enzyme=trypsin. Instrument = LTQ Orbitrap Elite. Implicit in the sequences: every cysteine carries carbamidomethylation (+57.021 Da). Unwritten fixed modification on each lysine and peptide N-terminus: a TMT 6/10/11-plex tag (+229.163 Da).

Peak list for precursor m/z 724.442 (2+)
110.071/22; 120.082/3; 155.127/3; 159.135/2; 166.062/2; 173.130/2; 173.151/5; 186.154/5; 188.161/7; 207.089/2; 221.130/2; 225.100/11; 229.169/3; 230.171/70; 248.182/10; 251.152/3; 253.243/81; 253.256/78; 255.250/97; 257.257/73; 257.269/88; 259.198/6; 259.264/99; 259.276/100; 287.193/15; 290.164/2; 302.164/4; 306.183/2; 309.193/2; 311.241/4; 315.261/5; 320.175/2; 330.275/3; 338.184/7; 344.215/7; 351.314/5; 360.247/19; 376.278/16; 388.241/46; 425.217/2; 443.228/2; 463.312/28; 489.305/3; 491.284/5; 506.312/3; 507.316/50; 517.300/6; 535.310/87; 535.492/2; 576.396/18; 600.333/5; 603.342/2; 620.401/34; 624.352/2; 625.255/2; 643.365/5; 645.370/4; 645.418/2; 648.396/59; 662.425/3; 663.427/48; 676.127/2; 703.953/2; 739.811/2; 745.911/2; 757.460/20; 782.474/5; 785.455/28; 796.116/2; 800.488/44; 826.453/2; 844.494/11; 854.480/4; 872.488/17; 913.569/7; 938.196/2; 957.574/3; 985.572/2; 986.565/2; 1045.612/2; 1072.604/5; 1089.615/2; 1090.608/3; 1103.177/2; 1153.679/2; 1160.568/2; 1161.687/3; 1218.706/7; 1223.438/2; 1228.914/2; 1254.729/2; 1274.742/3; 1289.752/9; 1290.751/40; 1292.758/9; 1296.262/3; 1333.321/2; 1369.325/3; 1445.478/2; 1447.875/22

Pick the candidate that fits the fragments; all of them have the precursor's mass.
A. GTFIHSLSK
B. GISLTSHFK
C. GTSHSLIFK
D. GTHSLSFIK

GTFIHSLSK, candidate A. How many b and y ions match? 15 for A, 4 for B, 5 for C and 5 for D.

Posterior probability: 99%
Fragment assignments: 110.071 (Imm-H); 120.082 (Imm-F); 230.171 (whole tag); 259.198 (a1); 287.193 (b1); 320.175 (int. IHS-H2O); 338.184 (int. IHS); 360.247 (a2); 376.278 (y1); 388.241 (b2); 425.217 (int. HSLS); 463.312 (y2); 507.316 (a3); 517.300 (b3-H2O); 535.310 (b3); 576.396 (y3); 620.401 (a4); 645.418 (y4-H2O); 648.396 (b4); 663.427 (y4); 757.460 (a5); 782.474 (y5-H2O); 785.455 (b5); 800.488 (y5); 844.494 (a6); 854.480 (b6-H2O); 872.488 (b6); 913.569 (y6); 957.574 (a7); 985.572 (b7); 1072.604 (b8); 1161.687 (y8); 1447.875 (precursor)